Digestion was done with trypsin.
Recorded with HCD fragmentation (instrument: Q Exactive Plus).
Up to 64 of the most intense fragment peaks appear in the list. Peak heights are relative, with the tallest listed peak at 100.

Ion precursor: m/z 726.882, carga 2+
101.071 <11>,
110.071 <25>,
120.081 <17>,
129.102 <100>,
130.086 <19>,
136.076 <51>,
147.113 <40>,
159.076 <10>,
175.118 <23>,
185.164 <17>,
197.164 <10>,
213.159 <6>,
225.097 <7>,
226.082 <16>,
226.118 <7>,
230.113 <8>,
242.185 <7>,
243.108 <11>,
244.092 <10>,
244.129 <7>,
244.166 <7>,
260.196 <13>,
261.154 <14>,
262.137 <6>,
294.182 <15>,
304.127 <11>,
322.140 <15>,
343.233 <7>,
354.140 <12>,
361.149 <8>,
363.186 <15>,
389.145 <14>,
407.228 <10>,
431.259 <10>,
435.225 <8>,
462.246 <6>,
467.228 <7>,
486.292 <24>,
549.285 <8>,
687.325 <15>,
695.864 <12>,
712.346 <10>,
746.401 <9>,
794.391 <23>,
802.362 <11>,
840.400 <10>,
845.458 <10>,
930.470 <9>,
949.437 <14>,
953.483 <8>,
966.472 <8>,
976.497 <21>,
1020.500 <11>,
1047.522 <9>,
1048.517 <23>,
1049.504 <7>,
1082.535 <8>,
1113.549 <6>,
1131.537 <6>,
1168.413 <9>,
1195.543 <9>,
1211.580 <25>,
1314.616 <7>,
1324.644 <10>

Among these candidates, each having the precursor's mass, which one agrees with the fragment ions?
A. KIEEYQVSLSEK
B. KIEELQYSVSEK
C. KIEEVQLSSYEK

KIEELQYSVSEK, listed as B.

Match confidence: 0.99
What each peak is: 147.113 -> y1 | 363.186 -> y3 | 549.285 -> y5 | 712.346 -> y6 | 840.400 -> y7 | 953.483 -> y8 | 1082.535 -> y9 | 1211.580 -> y10 | 1324.644 -> y11 | 242.185 -> b2 | 129.102 -> y1-18 | 130.086 -> y1-17 | 343.233 -> a3 | 101.071 -> Imm-Q | 136.076 -> Imm-Y